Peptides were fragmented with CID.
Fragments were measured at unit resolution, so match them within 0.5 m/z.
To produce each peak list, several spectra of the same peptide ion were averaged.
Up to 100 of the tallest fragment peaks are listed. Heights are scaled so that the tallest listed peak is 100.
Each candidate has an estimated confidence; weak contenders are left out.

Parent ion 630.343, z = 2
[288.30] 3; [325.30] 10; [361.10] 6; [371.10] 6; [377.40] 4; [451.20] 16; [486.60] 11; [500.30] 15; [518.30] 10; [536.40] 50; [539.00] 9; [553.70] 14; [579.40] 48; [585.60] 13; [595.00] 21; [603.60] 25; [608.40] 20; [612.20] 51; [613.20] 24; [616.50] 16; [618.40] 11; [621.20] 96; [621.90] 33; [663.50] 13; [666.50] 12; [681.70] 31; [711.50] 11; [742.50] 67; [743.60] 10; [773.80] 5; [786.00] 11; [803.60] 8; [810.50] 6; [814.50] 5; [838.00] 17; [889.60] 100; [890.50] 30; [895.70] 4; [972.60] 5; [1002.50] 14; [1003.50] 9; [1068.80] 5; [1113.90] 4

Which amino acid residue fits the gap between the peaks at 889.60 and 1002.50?
The spacing of 112.90 matches leucine or isoleucine (L/I), whose residue mass is 113.08.

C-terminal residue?
Residue: arginine (R).

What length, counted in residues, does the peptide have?
10 amino acid residues.

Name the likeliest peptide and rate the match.
LGSIFYQYLR (confidence 0.99)

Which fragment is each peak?
| m/z | ion |
|---|---|
| 288.30 | y2 |
| 371.10 | b4 |
| 451.20 | y3 |
| 500.30 | b5-H2O |
| 518.30 | b5 |
| 579.40 | y4 |
| 621.20 | prec-H2O²⁺ |
| 663.50 | b6-H2O |
| 742.50 | y5 |
| 743.60 | y5 isotope |
| 889.60 | y6 |
| 890.50 | y6 isotope |
| 972.60 | b8 |
| 1002.50 | y7 |
| 1003.50 | y7 isotope |
| 1068.80 | b9-NH3 |

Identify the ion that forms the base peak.
The peak at m/z 889.60 belongs to y6, i.e. the last 6 residues (FYQYLR), charge 1+.

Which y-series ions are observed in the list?
y2, y3, y4, y5, y6 and y7.

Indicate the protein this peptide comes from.
Protein kinase rad3 (rad3, Q02099), residues 1551 to 1560.